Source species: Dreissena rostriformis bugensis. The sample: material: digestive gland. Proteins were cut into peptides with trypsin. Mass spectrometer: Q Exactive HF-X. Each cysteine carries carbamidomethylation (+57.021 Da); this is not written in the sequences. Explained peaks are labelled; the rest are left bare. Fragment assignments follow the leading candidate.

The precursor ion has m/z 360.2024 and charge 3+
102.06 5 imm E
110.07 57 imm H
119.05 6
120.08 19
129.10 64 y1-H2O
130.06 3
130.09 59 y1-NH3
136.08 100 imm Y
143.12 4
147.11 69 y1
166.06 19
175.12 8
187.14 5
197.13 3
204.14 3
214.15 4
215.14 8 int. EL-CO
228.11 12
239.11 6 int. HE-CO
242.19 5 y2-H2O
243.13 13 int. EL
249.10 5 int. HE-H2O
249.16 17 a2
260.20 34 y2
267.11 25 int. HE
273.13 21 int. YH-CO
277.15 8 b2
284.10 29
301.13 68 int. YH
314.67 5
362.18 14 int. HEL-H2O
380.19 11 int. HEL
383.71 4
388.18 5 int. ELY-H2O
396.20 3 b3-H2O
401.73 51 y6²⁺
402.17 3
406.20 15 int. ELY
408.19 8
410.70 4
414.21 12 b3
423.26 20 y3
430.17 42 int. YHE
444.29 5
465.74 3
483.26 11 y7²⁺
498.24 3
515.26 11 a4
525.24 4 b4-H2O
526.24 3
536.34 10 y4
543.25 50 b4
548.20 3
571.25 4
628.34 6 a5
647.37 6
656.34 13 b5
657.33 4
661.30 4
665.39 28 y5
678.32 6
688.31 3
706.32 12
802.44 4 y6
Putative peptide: LYHELYLK
Confidence: 99%
Modified residues: none
Explained intensity: 82%
From protein: Ribosomal protein L19 (DPMN_022613, A0A9D4NQE4)
Protein positions: 119-126
Neutral mass: 1077.585 Da
Order not shown by the fragments: none